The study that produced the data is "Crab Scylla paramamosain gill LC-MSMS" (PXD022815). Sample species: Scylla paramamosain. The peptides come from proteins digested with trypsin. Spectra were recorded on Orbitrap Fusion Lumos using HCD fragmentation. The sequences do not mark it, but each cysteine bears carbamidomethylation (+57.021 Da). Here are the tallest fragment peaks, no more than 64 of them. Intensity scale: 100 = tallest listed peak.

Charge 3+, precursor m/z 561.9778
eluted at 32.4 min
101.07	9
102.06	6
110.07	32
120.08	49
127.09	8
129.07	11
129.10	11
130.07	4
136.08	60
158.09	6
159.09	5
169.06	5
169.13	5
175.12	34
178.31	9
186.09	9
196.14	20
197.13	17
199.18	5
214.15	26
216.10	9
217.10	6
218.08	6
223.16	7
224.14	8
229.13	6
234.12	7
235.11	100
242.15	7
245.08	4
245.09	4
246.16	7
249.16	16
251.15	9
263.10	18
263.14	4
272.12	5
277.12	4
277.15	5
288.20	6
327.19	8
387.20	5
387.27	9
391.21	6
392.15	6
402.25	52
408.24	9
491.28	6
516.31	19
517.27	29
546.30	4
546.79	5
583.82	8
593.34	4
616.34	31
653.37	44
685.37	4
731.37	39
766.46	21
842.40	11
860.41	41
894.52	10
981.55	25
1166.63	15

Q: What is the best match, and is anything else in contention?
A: QIYLGQSQIHEVIR
Probability correct: 0.99
Not ruled out: nothing close

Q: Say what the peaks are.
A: 175.12 is y1; 288.20 is y2; 387.27 is y3; 516.31 is y4; 653.37 is y5; 327.19 is y5^2; 766.46 is y6; 894.52 is y7; 981.55 is y8; 491.28 is y8^2; 1166.63 is y10; 583.82 is y10^2; 242.15 is b2; 158.09 is y1-NH3; 546.30 is y9-H2O^2; 546.79 is y9-NH3^2; 224.14 is b2-H2O; 387.20 is b3-H2O; 685.37 is b6-H2O; 101.07 is a1; 214.15 is a2; 102.06 is immonium E; 110.07 is immonium H; 136.08 is immonium Y